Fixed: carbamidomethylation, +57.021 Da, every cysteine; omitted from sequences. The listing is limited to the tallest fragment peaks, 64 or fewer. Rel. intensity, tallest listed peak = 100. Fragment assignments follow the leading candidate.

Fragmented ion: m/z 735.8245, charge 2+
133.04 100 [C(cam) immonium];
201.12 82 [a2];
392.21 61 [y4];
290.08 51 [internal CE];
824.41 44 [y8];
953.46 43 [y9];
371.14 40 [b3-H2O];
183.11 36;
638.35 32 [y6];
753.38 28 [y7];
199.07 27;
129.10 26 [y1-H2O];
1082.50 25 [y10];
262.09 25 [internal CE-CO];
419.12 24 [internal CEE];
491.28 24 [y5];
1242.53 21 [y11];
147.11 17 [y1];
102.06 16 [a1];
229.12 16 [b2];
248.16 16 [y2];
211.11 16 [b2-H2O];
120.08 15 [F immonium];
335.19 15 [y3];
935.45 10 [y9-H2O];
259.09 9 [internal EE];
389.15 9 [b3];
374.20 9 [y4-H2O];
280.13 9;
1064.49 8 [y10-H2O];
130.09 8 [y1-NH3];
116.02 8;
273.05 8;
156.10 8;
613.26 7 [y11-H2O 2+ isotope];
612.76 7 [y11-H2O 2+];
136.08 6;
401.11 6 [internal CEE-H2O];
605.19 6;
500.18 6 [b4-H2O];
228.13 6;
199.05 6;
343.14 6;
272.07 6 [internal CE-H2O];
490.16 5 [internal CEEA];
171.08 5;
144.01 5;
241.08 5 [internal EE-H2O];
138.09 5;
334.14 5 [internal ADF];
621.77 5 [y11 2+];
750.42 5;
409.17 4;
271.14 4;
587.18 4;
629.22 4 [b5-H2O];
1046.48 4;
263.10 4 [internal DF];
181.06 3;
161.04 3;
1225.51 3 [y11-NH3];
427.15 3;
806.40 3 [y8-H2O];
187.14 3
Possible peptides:
1. EVCEEADFVGSTK	almost certain
Modified residues: only the fixed ones | Monoisotopic mass: 1469.6344 Da | Error: +0.0 ppm | Explained intensity: 83% | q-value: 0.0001 | Protein: Quinolinate synthase (nadA, A3DHX9) | Protein positions: 205-217 | Protein's organism: Acetivibrio thermocellus

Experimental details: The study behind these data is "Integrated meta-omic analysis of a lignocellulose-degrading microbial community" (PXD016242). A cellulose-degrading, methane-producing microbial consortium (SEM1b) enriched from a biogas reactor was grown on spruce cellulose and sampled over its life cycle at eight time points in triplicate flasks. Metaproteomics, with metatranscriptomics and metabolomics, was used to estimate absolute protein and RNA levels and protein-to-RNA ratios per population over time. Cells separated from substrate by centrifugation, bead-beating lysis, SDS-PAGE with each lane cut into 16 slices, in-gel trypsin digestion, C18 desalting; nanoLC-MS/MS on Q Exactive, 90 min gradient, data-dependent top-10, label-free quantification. Conditions of this sample: organism: SEM1b microbial consortium (Ruminiclostridium thermocellum, Coprothermobacter proteolyticus, Methanothermobacter thermautotrophicus and others); material: cells from culture; medium: spruce cellulose medium; time: 13 h. The enzyme used for digestion was trypsin. Tandem mass spectra were obtained on Q Exactive by means of HCD fragmentation.